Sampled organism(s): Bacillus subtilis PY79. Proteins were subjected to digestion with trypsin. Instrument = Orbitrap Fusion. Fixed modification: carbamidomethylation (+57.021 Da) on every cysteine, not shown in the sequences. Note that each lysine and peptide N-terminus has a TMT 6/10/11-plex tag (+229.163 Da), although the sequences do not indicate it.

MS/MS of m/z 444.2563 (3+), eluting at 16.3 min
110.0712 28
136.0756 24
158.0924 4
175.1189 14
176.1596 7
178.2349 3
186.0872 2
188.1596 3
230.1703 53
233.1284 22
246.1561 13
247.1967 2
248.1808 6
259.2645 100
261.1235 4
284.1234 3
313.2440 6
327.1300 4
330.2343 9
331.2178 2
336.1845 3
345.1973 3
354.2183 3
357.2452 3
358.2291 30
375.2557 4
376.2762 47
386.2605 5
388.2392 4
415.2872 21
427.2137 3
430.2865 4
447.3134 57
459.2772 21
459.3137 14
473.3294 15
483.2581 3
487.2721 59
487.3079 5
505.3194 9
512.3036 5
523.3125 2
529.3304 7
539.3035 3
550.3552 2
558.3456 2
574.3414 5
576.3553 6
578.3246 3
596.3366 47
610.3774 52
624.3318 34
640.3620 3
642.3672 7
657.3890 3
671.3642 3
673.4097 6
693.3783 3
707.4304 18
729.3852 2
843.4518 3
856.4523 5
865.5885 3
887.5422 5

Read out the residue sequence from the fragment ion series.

The precursor m/z of 444.2563 at charge 3+ translates to a neutral mass of 1329.747 Da.

Here is the y series, read from the C-terminus and starting from water plus a proton (19.018):
y1 376.2762: +357.2584 = K(+229.16)
y2 447.3134: +71.0372 = A
y3 610.3774: +163.0640 = Y
y4 707.4304: +97.0530 = P
From the last y ion up to MH+: 623.32 = a stretch of undetermined residues

The b series goes from the N-terminus, and its starting value is a proton (1.007):
b1 358.2291: +357.2218 = Q with the terminal +229.16
b2 487.2721: +129.0430 = E
b3 624.3318: +137.0597 = H

The peptide in the match is QEHPYAK, at 1329.745 Da by calculation.

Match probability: 99%
Ions assigned: 487.2721: b2 | 447.3134: y2 | 230.1703: intact tag | 610.3774: y3 | 596.3366: a3 | 376.2762: y1 | 624.3318: b3 | 358.2291: b1 | 110.0712: imm H | 136.0756: imm Y | 233.1284: internal PY-CO | 459.2772: a2 | 707.4304: y4 | 330.2343: a1 | 430.2865: y2-NH3 | 261.1235: internal PY | 354.2183: y4(2+)